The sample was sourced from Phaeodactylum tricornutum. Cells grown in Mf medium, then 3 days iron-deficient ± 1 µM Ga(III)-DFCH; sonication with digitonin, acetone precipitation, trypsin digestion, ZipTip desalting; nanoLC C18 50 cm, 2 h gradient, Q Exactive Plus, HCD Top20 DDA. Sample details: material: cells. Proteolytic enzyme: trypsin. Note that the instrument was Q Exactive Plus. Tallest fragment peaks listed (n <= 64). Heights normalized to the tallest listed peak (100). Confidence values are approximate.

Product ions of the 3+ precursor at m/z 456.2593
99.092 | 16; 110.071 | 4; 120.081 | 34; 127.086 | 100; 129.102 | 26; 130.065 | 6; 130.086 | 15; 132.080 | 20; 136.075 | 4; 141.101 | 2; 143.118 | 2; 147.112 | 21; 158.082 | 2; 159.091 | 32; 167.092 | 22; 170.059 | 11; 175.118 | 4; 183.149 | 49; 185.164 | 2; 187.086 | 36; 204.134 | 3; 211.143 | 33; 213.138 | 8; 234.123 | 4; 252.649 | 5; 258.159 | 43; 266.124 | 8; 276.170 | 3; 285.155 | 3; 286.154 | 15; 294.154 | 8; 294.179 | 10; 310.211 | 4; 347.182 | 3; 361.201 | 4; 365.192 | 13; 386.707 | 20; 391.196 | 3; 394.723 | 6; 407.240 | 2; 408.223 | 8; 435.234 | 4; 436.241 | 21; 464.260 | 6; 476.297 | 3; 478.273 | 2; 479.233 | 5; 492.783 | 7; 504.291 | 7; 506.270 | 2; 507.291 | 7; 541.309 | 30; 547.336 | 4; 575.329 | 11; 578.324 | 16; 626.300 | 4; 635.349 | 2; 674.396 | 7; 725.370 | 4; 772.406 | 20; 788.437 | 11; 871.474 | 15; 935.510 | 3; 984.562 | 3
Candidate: VWPIVH[+57.0215]AVNFK (prob. 75%)
Measured neutral mass: 1365.756 Da
Annotation:
99.092 | 16 = ?; 110.071 | 4 = Imm-H; 120.081 | 34 = Imm-F; 127.086 | 100 = ?; 129.102 | 26 = y1-H2O; 130.065 | 6 = ?; 130.086 | 15 = y1-NH3; 132.080 | 20 = ?; 136.075 | 4 = ?; 141.101 | 2 = ?; 143.118 | 2 = ?; 147.112 | 21 = y1; 158.082 | 2 = ?; 159.091 | 32 = Imm-W; 167.092 | 22 = ?; 170.059 | 11 = ?; 175.118 | 4 = ?; 183.149 | 49 = internal PI-CO; 185.164 | 2 = ?; 187.086 | 36 = ?; 204.134 | 3 = ?; 211.143 | 33 = internal PI; 213.138 | 8 = ?; 234.123 | 4 = ?; 252.649 | 5 = ?; 258.159 | 43 = a2; 266.124 | 8 = internal H[+57.0215]A; 276.170 | 3 = y2-H2O; 285.155 | 3 = internal AVN; 286.154 | 15 = b2; 294.154 | 8 = internal VH[+57.0215]; 294.179 | 10 = y2; 310.211 | 4 = internal PIV; 347.182 | 3 = ?; 361.201 | 4 = ?; 365.192 | 13 = b3-H2O; 386.707 | 20 = y6^2; 391.196 | 3 = y3-NH3; 394.723 | 6 = ?; 407.240 | 2 = internal IVH[+57.0215]; 408.223 | 8 = y3; 435.234 | 4 = ?; 436.241 | 21 = y7^2; 464.260 | 6 = internal VH[+57.0215]AV; 476.297 | 3 = ?; 478.273 | 2 = internal IVH[+57.0215]A; 479.233 | 5 = internal H[+57.0215]AVN; 492.783 | 7 = y8^2; 504.291 | 7 = internal PIVH[+57.0215]; 506.270 | 2 = ?; 507.291 | 7 = y4; 541.309 | 30 = y9^2; 547.336 | 4 = ?; 575.329 | 11 = internal PIVH[+57.0215]A; 578.324 | 16 = y5; 626.300 | 4 = ?; 635.349 | 2 = ?; 674.396 | 7 = internal PIVH[+57.0215]AV; 725.370 | 4 = ?; 772.406 | 20 = y6; 788.437 | 11 = ?; 871.474 | 15 = y7; 935.510 | 3 = ?; 984.562 | 3 = y8